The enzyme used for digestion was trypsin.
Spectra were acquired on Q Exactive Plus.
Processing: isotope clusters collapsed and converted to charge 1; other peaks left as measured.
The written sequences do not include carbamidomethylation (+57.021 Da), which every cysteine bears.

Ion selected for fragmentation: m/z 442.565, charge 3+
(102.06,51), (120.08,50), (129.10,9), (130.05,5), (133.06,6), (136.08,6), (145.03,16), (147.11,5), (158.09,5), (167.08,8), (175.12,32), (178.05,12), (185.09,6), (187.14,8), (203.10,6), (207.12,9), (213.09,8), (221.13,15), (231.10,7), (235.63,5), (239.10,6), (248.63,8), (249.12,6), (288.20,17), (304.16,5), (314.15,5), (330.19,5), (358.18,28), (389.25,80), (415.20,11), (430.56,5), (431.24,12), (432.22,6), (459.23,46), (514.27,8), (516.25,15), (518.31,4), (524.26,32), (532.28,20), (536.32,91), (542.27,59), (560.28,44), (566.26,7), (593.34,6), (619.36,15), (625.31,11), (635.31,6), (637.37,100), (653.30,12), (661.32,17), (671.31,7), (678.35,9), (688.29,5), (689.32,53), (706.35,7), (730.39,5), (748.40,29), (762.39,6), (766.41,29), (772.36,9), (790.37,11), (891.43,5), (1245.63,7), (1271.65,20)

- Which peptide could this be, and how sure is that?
  RGSGTTETFTIR
Estimated probability: 99%
Other candidates: none close

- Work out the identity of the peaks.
  imm E 102.06, imm F 120.08, y1-NH3 158.09, y1 175.12, internal-TT-H2O 185.09, internal-TT 203.10, internal-TE-H2O 213.09, internal-TF-CO 221.13, internal-TE 231.10, internal-TF 249.12, y2 288.20, a4 330.19, b4 358.18, y3 389.25, a5 431.24, b5 459.23, y4-H2O 518.31, a6 532.28, y4 536.32, b6-H2O 542.27, b6 560.28, y5-H2O 619.36, y5 637.37, a7 661.32, b7-H2O 671.31, b7 689.32, y6-H2O 748.40, y6 766.41, b8-H2O 772.36, b8 790.37

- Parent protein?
  Large ribosomal subunit protein bL19 (rplS, A5FHV5), residues 52 to 63.